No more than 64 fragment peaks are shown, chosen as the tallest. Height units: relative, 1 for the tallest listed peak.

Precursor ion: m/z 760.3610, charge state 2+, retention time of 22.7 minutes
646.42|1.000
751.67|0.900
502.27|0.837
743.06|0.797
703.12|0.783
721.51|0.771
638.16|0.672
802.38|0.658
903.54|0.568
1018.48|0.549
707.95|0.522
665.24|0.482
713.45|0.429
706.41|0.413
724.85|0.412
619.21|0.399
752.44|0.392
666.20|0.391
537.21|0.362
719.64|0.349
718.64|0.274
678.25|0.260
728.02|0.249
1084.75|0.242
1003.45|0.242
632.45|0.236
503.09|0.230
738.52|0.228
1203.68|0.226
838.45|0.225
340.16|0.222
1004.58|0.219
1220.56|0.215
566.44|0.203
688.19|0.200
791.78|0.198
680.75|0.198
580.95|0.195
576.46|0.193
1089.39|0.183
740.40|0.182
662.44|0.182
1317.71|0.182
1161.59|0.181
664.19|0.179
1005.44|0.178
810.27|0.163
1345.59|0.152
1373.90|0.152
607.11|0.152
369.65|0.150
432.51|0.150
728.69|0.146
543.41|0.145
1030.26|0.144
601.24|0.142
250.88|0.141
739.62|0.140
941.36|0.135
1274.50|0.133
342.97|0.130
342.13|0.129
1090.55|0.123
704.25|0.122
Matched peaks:
502.27	y5+
665.24	y6+
802.38	y7+
903.54	y8+
1220.56	y11+
646.42	y12++
703.12	y13++
1018.48	b9+
1089.39	b10+
580.95	b11++
1274.50	b12+
1345.59	b13+
342.13	y3-H2O+
751.67	prec-H2O++
503.09	y5+ iso1
1090.55	b10+ iso1
Putative peptide: DIAESTTHYAANAR
Estimated confidence: almost certain
Modified residues: none
Intensity explained: 36%
Stretches of unproven order: E4-T6

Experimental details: Species: Eubacterium limosum. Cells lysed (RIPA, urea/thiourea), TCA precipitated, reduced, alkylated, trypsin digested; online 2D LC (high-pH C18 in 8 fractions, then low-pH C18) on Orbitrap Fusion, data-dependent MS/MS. The sample: strain: ATCC 8486; genome: CP019962.1; material: cells; treatment: gamma-butyrobetaine as growth substrate; dose: 50 mM; medium: defined anaerobic low salt medium. Enzyme: trypsin. Recorded on Orbitrap Fusion. Fragment m/z values are accurate only to about 0.5.